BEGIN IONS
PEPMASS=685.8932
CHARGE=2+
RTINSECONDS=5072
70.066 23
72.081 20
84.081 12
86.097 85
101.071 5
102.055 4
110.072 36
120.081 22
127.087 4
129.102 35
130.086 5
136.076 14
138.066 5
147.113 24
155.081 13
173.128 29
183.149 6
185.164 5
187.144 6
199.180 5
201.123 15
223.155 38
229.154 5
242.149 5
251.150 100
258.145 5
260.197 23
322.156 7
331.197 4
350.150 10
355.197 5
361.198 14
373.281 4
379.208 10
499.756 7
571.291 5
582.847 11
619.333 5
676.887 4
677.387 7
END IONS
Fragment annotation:
| m/z | ion |
|---|---|
| 84.081 | Imm-K-NH3 |
| 86.097 | Imm-L/I |
| 101.071 | Imm-Q |
| 110.072 | Imm-H |
| 120.081 | Imm-F |
| 129.102 | y1-H2O |
| 130.086 | y1-NH3 |
| 147.113 | y1 |
| 173.128 | int SL-CO |
| 201.123 | int SL |
| 223.155 | a2 |
| 242.149 | int LQ |
| 251.150 | b2 |
| 260.197 | y2 |
| 361.198 | b3-H2O |
| 373.281 | y3 |
| 379.208 | b3 |
| 499.756 | b9++ |
| 676.887 | parent-H2O++ |
Putative peptide: HLQSSLANFILK
Confidence in the match: 90%
PTMs: none
Precursor error: +0.0 ppm
Explained intensity: 74%
Cleavages seen: 5 of 11
From protein: 6-phosphogluconolactonase (CNAG_02133, J9VQJ2)
Location: 18-29
Protein's organism: Cryptococcus neoformans
Observed mass: 1369.772 Da
Order taken from the database: H1-L2, S4-F9

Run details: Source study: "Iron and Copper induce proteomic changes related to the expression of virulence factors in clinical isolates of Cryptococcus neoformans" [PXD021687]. The sample was taken from Cryptococcus neoformans VNI. The digestion used trypsin. Recorded on Q Exactive HF.